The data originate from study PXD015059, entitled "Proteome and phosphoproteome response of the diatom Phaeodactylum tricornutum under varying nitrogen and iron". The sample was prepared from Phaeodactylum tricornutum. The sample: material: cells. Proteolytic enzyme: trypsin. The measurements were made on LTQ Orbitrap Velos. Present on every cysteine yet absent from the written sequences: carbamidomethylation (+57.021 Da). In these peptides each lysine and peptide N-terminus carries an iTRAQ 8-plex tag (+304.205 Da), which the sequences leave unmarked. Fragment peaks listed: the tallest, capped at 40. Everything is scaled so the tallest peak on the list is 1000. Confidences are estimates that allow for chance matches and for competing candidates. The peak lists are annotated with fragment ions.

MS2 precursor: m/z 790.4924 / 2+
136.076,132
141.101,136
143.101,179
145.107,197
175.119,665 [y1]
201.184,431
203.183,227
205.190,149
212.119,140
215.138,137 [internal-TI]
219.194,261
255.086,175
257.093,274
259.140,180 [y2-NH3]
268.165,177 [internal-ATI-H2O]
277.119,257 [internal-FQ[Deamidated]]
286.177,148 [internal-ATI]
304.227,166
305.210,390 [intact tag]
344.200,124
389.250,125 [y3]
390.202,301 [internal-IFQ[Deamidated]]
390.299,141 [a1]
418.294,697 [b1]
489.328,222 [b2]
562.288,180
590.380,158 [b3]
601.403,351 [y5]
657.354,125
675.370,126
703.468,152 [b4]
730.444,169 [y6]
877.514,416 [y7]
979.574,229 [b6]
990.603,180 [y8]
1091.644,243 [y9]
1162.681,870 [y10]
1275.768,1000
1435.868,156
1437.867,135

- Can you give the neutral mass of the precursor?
  1578.970 Da, where the mass equals 2 times (m/z − 1.00728).

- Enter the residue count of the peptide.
  Its length is 11 residues.

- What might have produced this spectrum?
  IATIFQ[Deamidated]LVLTR - very high

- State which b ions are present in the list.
  b1, b2, b3, b4 and b6.

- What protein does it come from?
  Importin N-terminal domain-containing protein (PHATRDRAFT_21667, B7G3I0), residues 768 to 778.

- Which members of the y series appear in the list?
  y1, y3, y5, y6, y7, y8, y9 and y10.

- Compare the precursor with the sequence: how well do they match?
  The expected m/z is 790.4899, making the error +3.2 ppm.